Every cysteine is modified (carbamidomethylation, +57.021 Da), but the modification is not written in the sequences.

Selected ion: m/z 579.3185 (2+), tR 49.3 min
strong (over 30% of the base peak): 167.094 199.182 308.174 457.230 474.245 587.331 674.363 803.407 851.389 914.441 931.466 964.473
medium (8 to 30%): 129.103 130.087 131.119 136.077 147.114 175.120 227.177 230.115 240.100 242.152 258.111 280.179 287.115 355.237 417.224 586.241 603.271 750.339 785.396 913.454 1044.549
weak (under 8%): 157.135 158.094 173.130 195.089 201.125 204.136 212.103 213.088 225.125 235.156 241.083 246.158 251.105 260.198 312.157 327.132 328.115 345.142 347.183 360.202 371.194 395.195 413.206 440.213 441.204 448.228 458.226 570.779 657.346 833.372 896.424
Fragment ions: 175.120 [y1 +R] | 246.158 [y2 +A] | 360.202 [y3 +N] | 417.224 [y4 +G] | 474.245 [y5 +G] | 587.331 [y6 +L] | 674.363 [y7 +S] | 803.407 [y8 +E] | 931.466 [y9 +Q] | 1044.549 [y10 +L] | 227.177 [b2 +IL] | 355.237 [b3 +Q] | 158.094 [y1-NH3] | 785.396 [y8-H2O] | 913.454 [y9-H2O] | 914.441 [y9-NH3] | 457.230 [y9-H2O++] | 199.182 [a2] | 173.130 [internal-SL-CO] | 201.125 [internal-SL] | 230.115 [internal-QE-CO] | 240.100 [internal-QE-H2O] | 242.152 [internal-LQ] | 258.111 [internal-QE] | 327.132 [internal-QES-H2O] | 345.142 [internal-QES] | 371.194 [internal-LQE] | 458.226 [internal-LQES]
Call: ILQESLGGNAR (0.99)
Molecular formula: C48H84N16O17 | Mass error: +2.1 ppm | Matched intensity: 63% | From protein: Kinesin-like protein (100144600, A1E129) | Species: Bombyx mori | Precursor neutral mass: 1156.622 Da

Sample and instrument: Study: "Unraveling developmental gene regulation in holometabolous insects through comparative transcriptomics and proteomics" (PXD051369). The material is from Bombyx mori. Recorded for this sample: material: whole animal; time: egg, freshly laid (white); stage: egg. Cleaved with trypsin. Instrument: Orbitrap Exploris 480; fragmentation: HCD.